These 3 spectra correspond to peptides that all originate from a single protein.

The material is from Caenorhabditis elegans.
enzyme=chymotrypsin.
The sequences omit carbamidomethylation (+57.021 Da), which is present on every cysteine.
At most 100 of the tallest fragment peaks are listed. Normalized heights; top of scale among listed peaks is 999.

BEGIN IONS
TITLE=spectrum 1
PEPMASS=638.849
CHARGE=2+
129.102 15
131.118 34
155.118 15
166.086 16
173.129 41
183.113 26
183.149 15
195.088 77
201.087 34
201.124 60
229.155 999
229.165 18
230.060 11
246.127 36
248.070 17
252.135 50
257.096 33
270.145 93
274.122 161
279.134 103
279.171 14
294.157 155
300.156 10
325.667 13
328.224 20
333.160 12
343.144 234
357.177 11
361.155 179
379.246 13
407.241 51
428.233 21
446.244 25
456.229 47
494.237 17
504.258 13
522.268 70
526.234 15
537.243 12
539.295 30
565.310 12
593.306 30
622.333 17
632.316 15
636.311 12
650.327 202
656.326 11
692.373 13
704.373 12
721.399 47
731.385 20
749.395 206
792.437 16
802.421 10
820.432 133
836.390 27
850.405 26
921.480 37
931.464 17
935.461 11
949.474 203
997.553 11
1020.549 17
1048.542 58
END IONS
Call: GHVIDQVAEVPL
Est. probability: 0.99
Assignments:
195.088 b(2)
201.087 int. AE
229.155 y(2)
294.157 b(3)
300.156 int. VAE
325.667 b(6)++
328.224 y(3)
357.177 int. IDQ
379.246 a(4)
407.241 b(4)
504.258 b(5)-H2O
522.268 b(5)
622.333 a(6)
632.316 b(6)-H2O
650.327 b(6)
721.399 a(7)
731.385 b(7)-H2O
749.395 b(7)
792.437 a(8)
802.421 b(8)-H2O
820.432 b(8)
921.480 a(9)
931.464 b(9)-H2O
949.474 b(9)
1020.549 a(10)
1048.542 b(10)

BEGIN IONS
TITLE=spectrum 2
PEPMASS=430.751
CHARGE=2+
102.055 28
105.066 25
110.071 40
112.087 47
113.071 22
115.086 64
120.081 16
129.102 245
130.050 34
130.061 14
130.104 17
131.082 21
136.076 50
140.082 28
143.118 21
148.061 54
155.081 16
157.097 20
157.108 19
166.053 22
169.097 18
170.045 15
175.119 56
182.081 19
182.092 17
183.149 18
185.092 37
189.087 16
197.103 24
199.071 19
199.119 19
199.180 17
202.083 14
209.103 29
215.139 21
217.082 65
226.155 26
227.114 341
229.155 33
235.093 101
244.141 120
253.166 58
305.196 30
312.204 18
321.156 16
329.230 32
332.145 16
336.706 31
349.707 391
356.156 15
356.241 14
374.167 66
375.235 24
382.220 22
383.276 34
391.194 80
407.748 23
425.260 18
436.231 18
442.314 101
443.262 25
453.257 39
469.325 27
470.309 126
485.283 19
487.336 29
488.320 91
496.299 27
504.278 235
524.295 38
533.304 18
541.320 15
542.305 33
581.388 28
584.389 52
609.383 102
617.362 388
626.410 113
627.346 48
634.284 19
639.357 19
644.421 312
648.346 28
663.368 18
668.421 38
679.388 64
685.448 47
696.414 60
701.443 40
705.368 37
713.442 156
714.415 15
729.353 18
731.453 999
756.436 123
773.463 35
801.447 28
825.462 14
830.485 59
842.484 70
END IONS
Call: SRIIRSE
Est. probability: 0.99
Assignments:
102.055 immonium E
112.087 immonium R-NH3
130.050 y(1)-H2O
148.061 y(1)
217.082 y(2)-H2O
227.114 b(2)-NH3
235.093 y(2)
244.141 b(2)
305.196 b(5)-NH3++
329.230 a(3)
374.167 y(3)-NH3
383.276 int. RII
391.194 y(3)
442.314 a(4)
470.309 b(4)
504.278 y(4)
609.383 b(5)-NH3
617.362 y(5)
626.410 b(5)
685.448 a(6)
696.414 b(6)-NH3
713.442 b(6)
756.436 y(6)-NH3
773.463 y(6)

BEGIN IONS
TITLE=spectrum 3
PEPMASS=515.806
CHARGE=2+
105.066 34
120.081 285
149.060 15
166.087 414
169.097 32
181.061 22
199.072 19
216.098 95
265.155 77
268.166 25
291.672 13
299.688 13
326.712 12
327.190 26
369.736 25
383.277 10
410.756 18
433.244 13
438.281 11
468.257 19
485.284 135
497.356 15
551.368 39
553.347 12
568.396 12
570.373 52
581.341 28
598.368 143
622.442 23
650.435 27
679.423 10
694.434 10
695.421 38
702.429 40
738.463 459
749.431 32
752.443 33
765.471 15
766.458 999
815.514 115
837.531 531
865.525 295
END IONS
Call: SQIRLPAVF
Est. probability: 0.99
Assignments:
120.081 immonium F
166.087 y(1)
169.097 int. PA
199.072 b(2)-NH3
216.098 b(2)
265.155 y(2)
268.166 int. PAV
299.688 b(5)++
383.277 int. IRL
433.244 y(4)
438.281 int. RLPA
468.257 b(4)-NH3
485.284 b(4)
570.373 a(5)
581.341 b(5)-NH3
598.368 b(5)
695.421 b(6)
702.429 y(6)
738.463 a(7)
749.431 b(7)-NH3
766.458 b(7)
815.514 y(7)
837.531 a(8)
865.525 b(8)

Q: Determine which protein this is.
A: Large ribosomal subunit protein uL4 (rpl-4, O02056).

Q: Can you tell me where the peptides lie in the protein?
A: SQIRLPAVF (19-27), GHVIDQVAEVPL (140-151), SRIIRSE (290-296).

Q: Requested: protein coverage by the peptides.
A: The sequence coverage is 28 of 345 residues, equal to 8%.